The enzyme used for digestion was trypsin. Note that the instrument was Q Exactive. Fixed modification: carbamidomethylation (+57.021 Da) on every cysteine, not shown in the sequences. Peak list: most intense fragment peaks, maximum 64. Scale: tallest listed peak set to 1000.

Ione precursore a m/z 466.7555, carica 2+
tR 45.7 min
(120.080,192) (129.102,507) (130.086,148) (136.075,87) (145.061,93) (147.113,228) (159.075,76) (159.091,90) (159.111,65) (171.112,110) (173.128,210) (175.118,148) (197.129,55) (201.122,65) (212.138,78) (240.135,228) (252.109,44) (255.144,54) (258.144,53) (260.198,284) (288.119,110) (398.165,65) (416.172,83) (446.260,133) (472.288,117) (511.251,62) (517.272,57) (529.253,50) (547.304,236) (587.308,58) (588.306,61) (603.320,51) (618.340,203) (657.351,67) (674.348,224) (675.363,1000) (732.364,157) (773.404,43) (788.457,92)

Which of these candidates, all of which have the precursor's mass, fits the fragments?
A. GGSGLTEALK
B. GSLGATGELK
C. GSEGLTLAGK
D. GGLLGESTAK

B, peptide GSLGATGELK. Match counts for b and y ions: 2 for A, 9 for B, 3 for C and 1 for D.

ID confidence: confident, 99%
Interpreted peaks: 129.102 y1-H2O, 130.086 y1-NH3, 145.061 b2, 147.113 y1, 159.075 int TG, 171.112 int LG, 173.128 int SL-CO, 201.122 int SL, 240.135 b3-H2O, 258.144 b3, 260.198 y2, 288.119 int TGE, 446.260 y4, 547.304 y5, 618.340 y6, 657.351 y7-H2O, 675.363 y7, 788.457 y8